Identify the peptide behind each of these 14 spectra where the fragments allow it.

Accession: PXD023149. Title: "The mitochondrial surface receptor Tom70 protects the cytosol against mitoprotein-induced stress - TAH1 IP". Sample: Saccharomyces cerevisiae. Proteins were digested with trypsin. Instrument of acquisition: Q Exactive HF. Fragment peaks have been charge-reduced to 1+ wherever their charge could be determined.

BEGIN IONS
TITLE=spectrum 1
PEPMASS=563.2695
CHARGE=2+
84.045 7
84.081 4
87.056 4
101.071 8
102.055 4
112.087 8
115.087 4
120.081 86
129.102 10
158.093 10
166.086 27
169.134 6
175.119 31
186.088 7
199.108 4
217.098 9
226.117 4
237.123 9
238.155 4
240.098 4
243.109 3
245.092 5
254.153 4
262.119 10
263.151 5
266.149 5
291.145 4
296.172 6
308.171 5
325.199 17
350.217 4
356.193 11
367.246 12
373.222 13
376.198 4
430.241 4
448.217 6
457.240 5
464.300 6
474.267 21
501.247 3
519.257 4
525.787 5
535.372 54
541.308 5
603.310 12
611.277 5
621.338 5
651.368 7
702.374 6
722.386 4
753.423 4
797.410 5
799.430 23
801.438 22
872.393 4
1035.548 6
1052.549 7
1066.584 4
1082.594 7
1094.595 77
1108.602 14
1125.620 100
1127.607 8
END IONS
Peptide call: FNKEQQNAF - fair
Peaks accounted for: immonium E-H2O = 84.045; immonium K-NH3 = 84.081; immonium N = 87.056; immonium Q = 101.071; immonium E = 102.055; immonium F = 120.081; y1 = 166.086; y2 = 237.123; b2-NH3 = 245.092; b2 = 262.119; b4-H2O = 501.247; b4 = 519.257; b7-NH3 = 872.393

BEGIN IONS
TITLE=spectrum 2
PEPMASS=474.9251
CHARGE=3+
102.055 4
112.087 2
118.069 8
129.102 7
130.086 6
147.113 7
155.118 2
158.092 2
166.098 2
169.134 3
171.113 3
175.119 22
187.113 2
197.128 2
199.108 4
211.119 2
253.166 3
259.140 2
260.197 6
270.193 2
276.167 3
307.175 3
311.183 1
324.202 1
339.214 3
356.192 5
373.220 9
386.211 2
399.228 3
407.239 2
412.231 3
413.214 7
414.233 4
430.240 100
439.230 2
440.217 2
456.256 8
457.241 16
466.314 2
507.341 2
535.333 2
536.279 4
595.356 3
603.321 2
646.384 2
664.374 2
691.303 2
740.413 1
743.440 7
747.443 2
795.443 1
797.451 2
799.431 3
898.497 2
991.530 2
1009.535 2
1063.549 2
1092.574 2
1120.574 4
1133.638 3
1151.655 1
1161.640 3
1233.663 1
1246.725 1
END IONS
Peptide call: TSLGPKGMDKM(ox)IK at M+1 - tentative / TSLGPKGM(ox)DKMIK at M+1 - speculative
The site of the modification is ambiguous.
Peaks accounted for for the first candidate: y1-H2O = 129.102; y1-NH3 = 130.086; y1 = 147.113; y2 = 260.197; y3 = 407.239; y4 = 535.333; y9 = 1063.549; y10 = 1120.574; y11 = 1233.663

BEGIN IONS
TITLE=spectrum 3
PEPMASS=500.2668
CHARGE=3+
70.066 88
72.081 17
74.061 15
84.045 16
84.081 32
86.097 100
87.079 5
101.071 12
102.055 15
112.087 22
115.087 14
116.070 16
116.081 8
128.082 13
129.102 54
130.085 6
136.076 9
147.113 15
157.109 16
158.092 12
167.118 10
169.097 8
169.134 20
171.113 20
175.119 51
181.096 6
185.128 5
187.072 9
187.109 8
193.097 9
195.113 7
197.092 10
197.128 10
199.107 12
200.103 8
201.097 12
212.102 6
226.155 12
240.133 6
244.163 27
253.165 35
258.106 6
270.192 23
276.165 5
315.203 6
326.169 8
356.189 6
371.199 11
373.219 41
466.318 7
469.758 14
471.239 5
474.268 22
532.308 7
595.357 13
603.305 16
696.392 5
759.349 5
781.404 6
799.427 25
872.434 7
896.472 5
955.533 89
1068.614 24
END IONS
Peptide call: LGEAQKLNDSQAPK - good
Formula: C63H107N19O23; Cleavages seen: 7 of 13; Protein match: Immunoglobulin G-binding protein A (spa, P38507); Taxon: Staphylococcus aureus; Cleavage: one end was not made by the enzyme
Peaks accounted for: immonium P = 70.066; y1++ = 74.061; immonium E-H2O = 84.045; immonium K-NH3 = 84.081; immonium L/I = 86.097; immonium Q = 101.071; immonium E = 102.055; y1-H2O = 129.102; y1-NH3 = 130.085; y1 = 147.113; b2 = 171.113; y2-H2O = 226.155; y2 = 244.163; int(GEA) = 258.106; y3 = 315.203; b4 = 371.199; y7 = 759.349; y8 = 872.434

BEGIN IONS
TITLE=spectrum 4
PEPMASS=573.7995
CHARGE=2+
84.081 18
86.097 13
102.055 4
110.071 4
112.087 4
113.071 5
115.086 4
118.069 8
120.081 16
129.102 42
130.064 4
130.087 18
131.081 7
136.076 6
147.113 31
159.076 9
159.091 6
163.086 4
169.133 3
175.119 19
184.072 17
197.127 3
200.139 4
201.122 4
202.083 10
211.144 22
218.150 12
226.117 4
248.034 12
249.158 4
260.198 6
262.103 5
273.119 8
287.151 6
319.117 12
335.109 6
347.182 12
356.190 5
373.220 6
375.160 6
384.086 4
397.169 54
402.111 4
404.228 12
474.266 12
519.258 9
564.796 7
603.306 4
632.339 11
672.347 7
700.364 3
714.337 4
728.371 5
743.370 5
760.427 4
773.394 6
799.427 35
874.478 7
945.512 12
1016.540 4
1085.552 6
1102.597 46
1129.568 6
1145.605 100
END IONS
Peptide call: (carb)-SAANKLDWAK - good
Formula: C50H79N15O16; Cleavages seen: 9 of 9; Protein match: ATP synthase subunit d, mitochondrial (ATP7, P30902); Taxon: Saccharomyces cerevisiae
Peaks accounted for: immonium K-NH3 = 84.081; immonium L/I = 86.097; y1-H2O = 129.102; y1-NH3 = 130.087; y1 = 147.113; immonium W = 159.091; b2-H2O = 184.072; y2-H2O = 200.139; y2-NH3 = 201.122; b2 = 202.083; y2 = 218.150; b3 = 273.119; y3 = 404.228; y4 = 519.258; precursor-H2O++ = 564.796; y5 = 632.339; b7 = 743.370; y6 = 760.427; y7 = 874.478; y8 = 945.512; y9 = 1016.540

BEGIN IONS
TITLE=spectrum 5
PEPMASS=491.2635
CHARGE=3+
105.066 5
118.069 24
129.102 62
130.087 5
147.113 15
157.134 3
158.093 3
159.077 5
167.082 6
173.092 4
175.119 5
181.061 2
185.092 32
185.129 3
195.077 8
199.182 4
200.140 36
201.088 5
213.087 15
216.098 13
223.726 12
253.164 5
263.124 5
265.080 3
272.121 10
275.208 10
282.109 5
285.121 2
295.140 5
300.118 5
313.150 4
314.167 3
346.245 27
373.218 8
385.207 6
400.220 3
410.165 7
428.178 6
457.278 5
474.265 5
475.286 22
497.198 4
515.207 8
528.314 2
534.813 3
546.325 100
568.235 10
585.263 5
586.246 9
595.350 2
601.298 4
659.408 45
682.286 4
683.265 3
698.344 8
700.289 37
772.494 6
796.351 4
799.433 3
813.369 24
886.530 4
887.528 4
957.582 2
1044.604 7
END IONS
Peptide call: DPSQSANLLAEAKK - good
Formula: C62H106N18O23; Cleavages seen: 12 of 13; Protein match: Immunoglobulin G-binding protein A (spa, P38507); Taxon: Staphylococcus aureus; Cleavage: one end was not made by the enzyme
Peaks accounted for: y1-H2O = 129.102; y1-NH3 = 130.087; y1 = 147.113; int(LA-CO) = 157.134; int(SA) = 159.077; int(AE-CO) = 173.092; a2 = 185.092; int(LA) = 185.129; b2-H2O = 195.077; int(AK) = 200.140; int(AE) = 201.088; b2 = 213.087; int(SQ) = 216.098; a3 = 272.121; y2 = 275.208; b3-H2O = 282.109; int(PSQ-H2O) = 295.140; b3 = 300.118; int(PSQ) = 313.150; y3 = 346.245; int(LAEA) = 385.207; int(AEAK) = 400.220; b4-H2O = 410.165; b4 = 428.178; y4-H2O = 457.278; y4 = 475.286; b5-H2O = 497.198; b5 = 515.207; y5-H2O = 528.314; y5 = 546.325; b6-H2O = 568.235; int(PSQSAN) = 585.263; b6 = 586.246; y6 = 659.408; b7-H2O = 682.286; b7-NH3 = 683.265; b7 = 700.289; y7 = 772.494; b8-NH3 = 796.351; b8 = 813.369; y8 = 886.530; y8 iso1 = 887.528; y9 = 957.582; y10 = 1044.604

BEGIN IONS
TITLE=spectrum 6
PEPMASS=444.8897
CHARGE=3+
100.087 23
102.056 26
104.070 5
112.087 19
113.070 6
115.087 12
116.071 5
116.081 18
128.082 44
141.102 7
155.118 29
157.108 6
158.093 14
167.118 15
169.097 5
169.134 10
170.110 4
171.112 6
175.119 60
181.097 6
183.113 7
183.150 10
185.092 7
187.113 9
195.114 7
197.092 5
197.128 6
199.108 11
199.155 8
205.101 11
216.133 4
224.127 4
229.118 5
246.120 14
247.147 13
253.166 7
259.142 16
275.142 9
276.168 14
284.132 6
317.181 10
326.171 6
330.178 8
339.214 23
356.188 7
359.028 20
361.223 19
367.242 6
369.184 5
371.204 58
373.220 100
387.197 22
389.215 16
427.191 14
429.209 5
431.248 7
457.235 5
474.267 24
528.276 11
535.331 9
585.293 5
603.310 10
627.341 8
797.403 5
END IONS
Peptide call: unidentified

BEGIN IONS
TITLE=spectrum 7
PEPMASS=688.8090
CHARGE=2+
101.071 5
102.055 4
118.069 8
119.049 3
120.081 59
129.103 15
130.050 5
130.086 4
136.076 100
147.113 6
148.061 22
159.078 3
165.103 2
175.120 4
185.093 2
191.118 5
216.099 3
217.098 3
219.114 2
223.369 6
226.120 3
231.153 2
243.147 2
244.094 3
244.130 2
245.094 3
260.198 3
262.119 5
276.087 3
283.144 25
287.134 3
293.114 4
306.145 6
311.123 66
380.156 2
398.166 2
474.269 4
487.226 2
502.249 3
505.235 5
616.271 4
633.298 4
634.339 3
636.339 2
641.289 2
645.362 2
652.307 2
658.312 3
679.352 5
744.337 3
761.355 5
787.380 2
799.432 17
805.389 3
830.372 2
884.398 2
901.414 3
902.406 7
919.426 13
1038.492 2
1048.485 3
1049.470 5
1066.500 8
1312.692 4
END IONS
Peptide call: FNKDQQSAFYE - firm
Formula: C62H85N15O21; Cleavages seen: 7 of 10; Protein match: Immunoglobulin G-binding protein A (spa, P38507); Taxon: Staphylococcus aureus; Cleavage: one end was not made by the enzyme
Peaks accounted for: immonium Q = 101.071; immonium E = 102.055; immonium F = 120.081; y1-H2O = 130.050; immonium Y = 136.076; y1 = 148.061; int(SA) = 159.078; int(AF-CO) = 191.118; int(QS) = 216.099; int(AF) = 219.114; int(NK) = 243.147; int(DQ) = 244.094; int(KD) = 244.130; b2-NH3 = 245.094; b2 = 262.119; int(QSA) = 287.134; y2-H2O = 293.114; int(SAF) = 306.145; y2 = 311.123; b4-H2O = 487.226; b4 = 505.235; y5 = 616.271; b5 = 633.298; b6-NH3 = 744.337; b6 = 761.355; b7-H2O = 830.372; b8-H2O = 901.414; b8-NH3 = 902.406; b8 = 919.426; a9 = 1038.492; b9-H2O = 1048.485; b9-NH3 = 1049.470; b9 = 1066.500

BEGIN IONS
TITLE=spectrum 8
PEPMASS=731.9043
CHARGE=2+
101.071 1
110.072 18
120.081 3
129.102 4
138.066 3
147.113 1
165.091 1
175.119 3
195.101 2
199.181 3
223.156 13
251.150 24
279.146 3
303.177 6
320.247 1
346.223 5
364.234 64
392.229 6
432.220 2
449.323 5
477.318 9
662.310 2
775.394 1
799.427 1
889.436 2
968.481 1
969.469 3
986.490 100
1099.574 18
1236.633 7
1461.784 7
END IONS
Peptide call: ILHLPNLTEEQR - firm
Formula: C64H107N19O20; Cleavages seen: 9 of 11; Protein match: Immunoglobulin G-binding protein A (spa, P38507); Taxon: Staphylococcus aureus; Cleavage: one end was not made by the enzyme
Peaks accounted for: immonium Q = 101.071; immonium H = 110.072; y1 = 175.119; a2 = 199.181; int(LH-CO) = 223.156; int(LH) = 251.150; y2 = 303.177; b3-H2O = 346.223; b3 = 364.234; y3 = 432.220; a4 = 449.323; b4 = 477.318; y5 = 662.310; y6 = 775.394; y7 = 889.436; y8-H2O = 968.481; y8-NH3 = 969.469; y8 = 986.490; y9 = 1099.574; y10 = 1236.633

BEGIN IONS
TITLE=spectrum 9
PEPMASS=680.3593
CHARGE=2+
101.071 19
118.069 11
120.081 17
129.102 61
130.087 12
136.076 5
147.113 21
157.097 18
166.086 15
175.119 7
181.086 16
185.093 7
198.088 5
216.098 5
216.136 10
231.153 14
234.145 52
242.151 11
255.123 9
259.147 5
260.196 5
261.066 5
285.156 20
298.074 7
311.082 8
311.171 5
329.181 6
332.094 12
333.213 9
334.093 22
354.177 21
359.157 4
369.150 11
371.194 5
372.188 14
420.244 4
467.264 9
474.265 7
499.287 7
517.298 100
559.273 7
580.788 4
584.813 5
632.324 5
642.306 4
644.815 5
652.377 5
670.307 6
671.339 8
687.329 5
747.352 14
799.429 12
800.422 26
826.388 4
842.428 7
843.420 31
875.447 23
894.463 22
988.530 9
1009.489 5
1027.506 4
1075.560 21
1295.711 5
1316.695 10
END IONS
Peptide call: (carb)-LAGSFTFLFWK - good
Formula: C69H94N14O15; Cleavages seen: 4 of 10; Protein match: External NADH-ubiquinone oxidoreductase 1, mitochondrial (NDE1, P40215); Taxon: Saccharomyces cerevisiae
Peaks accounted for: immonium F = 120.081; a1 = 129.102; y1-NH3 = 130.087; y1 = 147.113; b1 = 157.097; int(AGS-H2O) = 198.088; int(AGS) = 216.098; b3 = 285.156; b4-H2O = 354.177; b4 = 372.188; y7 = 988.530; y8 = 1075.560

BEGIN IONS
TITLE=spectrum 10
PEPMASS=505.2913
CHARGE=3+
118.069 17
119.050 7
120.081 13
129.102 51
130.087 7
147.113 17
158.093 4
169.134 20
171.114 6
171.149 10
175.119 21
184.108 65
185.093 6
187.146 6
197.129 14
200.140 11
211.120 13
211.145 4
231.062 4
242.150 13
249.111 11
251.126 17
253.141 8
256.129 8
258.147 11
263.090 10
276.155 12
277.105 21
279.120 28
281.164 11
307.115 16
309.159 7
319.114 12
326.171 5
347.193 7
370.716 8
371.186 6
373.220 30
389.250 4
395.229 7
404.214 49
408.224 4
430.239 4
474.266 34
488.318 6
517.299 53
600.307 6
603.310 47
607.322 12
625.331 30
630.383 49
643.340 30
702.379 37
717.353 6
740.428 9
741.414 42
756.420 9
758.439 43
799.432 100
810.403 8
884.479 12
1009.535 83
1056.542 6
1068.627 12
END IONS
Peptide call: AKSPASTIQILGAEK - firm
Formula: C66H116N18O22; Cleavages seen: 9 of 14; Protein match: Nucleolar protein 58 (NOP58, Q12499); Taxon: Saccharomyces cerevisiae; Cleavage: one end was not made by the enzyme
Peaks accounted for: y1-H2O = 129.102; y1-NH3 = 130.087; y1 = 147.113; b2 = 200.140; int(LGA) = 242.150; int(SPA) = 256.129; y2-H2O = 258.147; y2 = 276.155; y3 = 347.193; y7-H2O++ = 370.716; y4 = 404.214; y5 = 517.299; b7-H2O = 625.331; y6 = 630.383; b7 = 643.340; y7-H2O = 740.428; y7-NH3 = 741.414; b8 = 756.420; y7 = 758.439; b9 = 884.479

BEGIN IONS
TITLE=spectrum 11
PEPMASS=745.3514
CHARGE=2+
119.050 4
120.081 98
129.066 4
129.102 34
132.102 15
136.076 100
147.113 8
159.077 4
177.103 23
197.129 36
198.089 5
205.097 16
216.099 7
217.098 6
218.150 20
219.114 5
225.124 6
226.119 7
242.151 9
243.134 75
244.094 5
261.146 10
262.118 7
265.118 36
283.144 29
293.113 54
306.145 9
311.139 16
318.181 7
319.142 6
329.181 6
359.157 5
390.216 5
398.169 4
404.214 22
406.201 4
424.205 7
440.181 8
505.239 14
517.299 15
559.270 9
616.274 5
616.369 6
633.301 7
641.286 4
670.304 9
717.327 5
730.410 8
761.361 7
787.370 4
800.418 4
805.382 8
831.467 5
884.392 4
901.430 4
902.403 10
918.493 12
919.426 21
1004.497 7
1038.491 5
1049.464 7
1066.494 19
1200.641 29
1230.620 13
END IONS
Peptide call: FNKDQQSAFYEI - firm
Formula: C68H96N16O22; Cleavages seen: 9 of 11; Protein match: Immunoglobulin G-binding protein A (spa, P38507); Taxon: Staphylococcus aureus; Cleavage: one end was not made by the enzyme
Peaks accounted for: immonium F = 120.081; y1 = 132.102; immonium Y = 136.076; int(SA) = 159.077; int(QS-H2O) = 198.089; int(QS) = 216.099; int(AF) = 219.114; y2-H2O = 243.134; int(DQ) = 244.094; y2 = 261.146; b2 = 262.118; int(YE-CO) = 265.118; int(FY-CO) = 283.144; int(YE) = 293.113; int(SAF) = 306.145; int(FY) = 311.139; b3 = 390.216; y3-H2O = 406.201; y3 = 424.205; int(FYE) = 440.181; b4 = 505.239; b5-NH3 = 616.274; b5 = 633.301; b6 = 761.361; b8-H2O = 901.430; b8-NH3 = 902.403; b8 = 919.426; b9-NH3 = 1049.464; b9 = 1066.494

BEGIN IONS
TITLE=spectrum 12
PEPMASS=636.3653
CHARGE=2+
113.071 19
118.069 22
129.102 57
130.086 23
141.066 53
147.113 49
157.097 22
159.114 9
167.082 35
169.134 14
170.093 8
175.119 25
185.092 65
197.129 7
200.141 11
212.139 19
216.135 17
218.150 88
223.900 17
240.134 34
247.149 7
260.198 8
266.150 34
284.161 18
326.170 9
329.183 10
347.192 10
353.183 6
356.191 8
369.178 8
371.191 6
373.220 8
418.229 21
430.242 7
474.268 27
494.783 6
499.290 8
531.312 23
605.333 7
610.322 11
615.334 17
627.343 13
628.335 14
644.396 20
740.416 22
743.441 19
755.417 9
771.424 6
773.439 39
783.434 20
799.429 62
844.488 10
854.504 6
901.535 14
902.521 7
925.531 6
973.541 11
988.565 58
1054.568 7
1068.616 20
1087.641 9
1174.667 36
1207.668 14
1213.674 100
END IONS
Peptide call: PSVSKEILAEAK - firm
Formula: C56H98N14O19; Cleavages seen: 11 of 11; Protein match: Immunoglobulin G-binding protein A (spa, P38507); Taxon: Staphylococcus aureus; Cleavage: one end was not made by the enzyme
Peaks accounted for: y1-H2O = 129.102; y1-NH3 = 130.086; y1 = 147.113; a2 = 157.097; b2-H2O = 167.082; b2 = 185.092; y2-H2O = 200.141; int(SK) = 216.135; y2 = 218.150; b3-H2O = 266.150; b3 = 284.161; y3-H2O = 329.183; y3 = 347.192; b4-H2O = 353.183; b4 = 371.191; y4 = 418.229; y9++ = 494.783; b5 = 499.290; y5 = 531.312; b6-H2O = 610.322; b6 = 628.335; y6 = 644.396; y7-H2O = 755.417; y7 = 773.439; b8 = 854.504; y8 = 901.535; b9 = 925.531; y9 = 988.565; b10 = 1054.568; y10 = 1087.641; y11 = 1174.667

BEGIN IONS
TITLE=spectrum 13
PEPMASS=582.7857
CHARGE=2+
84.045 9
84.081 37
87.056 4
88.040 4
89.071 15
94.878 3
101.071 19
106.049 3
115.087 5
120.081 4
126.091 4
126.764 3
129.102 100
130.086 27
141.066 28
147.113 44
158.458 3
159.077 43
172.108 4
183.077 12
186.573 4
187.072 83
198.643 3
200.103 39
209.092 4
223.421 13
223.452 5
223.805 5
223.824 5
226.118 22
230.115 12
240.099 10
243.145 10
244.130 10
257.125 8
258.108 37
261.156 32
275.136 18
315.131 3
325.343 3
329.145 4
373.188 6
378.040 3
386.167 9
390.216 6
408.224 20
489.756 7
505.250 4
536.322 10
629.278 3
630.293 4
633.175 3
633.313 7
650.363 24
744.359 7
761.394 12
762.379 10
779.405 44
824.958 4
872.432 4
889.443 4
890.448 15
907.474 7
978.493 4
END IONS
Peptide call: ADAQQ(deam)NKFNK - good
Formula: C49H77N15O18; Cleavages seen: 8 of 9; Protein match: Immunoglobulin G-binding protein A (spa, P38507); Taxon: Staphylococcus aureus
Peaks accounted for: immonium Q-NH3 = 84.045; immonium K-NH3 = 84.081; immonium N = 87.056; immonium D = 88.040; immonium Q = 101.071; immonium F = 120.081; y1-H2O = 129.102; y1-NH3 = 130.086; y1 = 147.113; a2 = 159.077; int(AQ-CO) = 172.108; b2 = 187.072; int(AQ) = 200.103; a3 = 230.115; b3-H2O = 240.099; y2-H2O = 243.145; y2-NH3 = 244.130; b3 = 258.108; y2 = 261.156; int(DAQ) = 315.131; int(AQQ(deam)) = 329.145; b4 = 386.167; y3-H2O = 390.216; y3 = 408.224; y8++ = 489.756; y4 = 536.322; y5 = 650.363; y6-NH3 = 762.379; y6 = 779.405; y8 = 978.493

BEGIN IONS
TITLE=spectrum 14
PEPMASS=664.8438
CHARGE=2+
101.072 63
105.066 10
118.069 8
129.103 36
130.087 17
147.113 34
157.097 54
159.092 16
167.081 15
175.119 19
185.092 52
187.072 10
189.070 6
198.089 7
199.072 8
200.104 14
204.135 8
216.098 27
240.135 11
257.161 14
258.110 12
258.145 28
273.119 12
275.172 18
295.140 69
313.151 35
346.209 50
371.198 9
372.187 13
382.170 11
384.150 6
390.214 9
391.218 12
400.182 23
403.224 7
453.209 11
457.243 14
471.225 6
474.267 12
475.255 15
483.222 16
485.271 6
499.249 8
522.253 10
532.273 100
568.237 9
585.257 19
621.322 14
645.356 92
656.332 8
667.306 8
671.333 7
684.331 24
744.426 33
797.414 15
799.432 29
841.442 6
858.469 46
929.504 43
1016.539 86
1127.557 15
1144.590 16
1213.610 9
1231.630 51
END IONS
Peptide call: PSQSANVLGEAQK - firm
Formula: C55H93N17O21; Cleavages seen: 12 of 12; Protein match: Immunoglobulin G-binding protein A (spa, P38507); Taxon: Staphylococcus aureus; Cleavage: one end was not made by the enzyme
Peaks accounted for: immonium Q = 101.072; y1-H2O = 129.103; y1-NH3 = 130.087; y1 = 147.113; a2 = 157.097; b2-H2O = 167.081; b2 = 185.092; int(GE) = 187.072; int(SQ-H2O) = 198.089; int(AQ) = 200.104; int(SQ) = 216.098; y2-H2O = 257.161; int(GEA) = 258.110; y2-NH3 = 258.145; int(SAN) = 273.119; y2 = 275.172; b3-H2O = 295.140; b3 = 313.151; y3 = 346.209; a4 = 372.187; b4-H2O = 382.170; b4 = 400.182; b5-H2O = 453.209; y4-H2O = 457.243; b5 = 471.225; y4 = 475.255; y5 = 532.273; b6-NH3 = 568.237; b6 = 585.257; y6 = 645.356; precursor-NH3++ = 656.332; b7-NH3 = 667.306; b7 = 684.331; y7 = 744.426; b8 = 797.414; y8-NH3 = 841.442; y8 = 858.469; y9 = 929.504; y10 = 1016.539; y11 = 1144.590; y12-H2O = 1213.610; y12 = 1231.630